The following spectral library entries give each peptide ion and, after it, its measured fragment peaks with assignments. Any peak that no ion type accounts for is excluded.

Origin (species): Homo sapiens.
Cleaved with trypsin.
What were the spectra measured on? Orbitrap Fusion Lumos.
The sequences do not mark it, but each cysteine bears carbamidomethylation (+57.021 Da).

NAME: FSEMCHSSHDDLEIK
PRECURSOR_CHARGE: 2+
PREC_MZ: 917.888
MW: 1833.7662
    m/z (Th)        I (%)          Ion
     147.112           49         y(1)
     207.111           18         a(2)
     215.138           10   int. LE-CO
     217.097           27     b(2)-H2O
     235.108           21         b(2)
     243.134           15      int. LE
     260.197           83         y(2)
     346.140           37     b(3)-H2O
     364.149           35         b(3)
     371.227           19     y(3)-H2O
     389.240           14         y(3)
     502.324           22         y(4)
     617.353           20         y(5)
     667.231           95     b(11) 2+
     714.767           24 b(12)-H2O 2+
     723.772           50     b(12) 2+
     732.365           14         y(6)
     764.286           16         a(6)
     779.293           15 b(13)-H2O 2+
     788.293          100     b(13) 2+
     792.294           18         b(6)
     844.347           12     y(14) 2+
     869.429           29         y(7)
     879.315           20         b(7)
     908.888           20  prec-H2O 2+
     956.468           28         y(8)
    1043.504           51         y(9)
    1180.557           28        y(10)
    1218.424           23        b(10)
    1333.452           49        b(11)
    1340.582           27        y(11)
    1575.585           42        b(13)
//
Confidence: very strong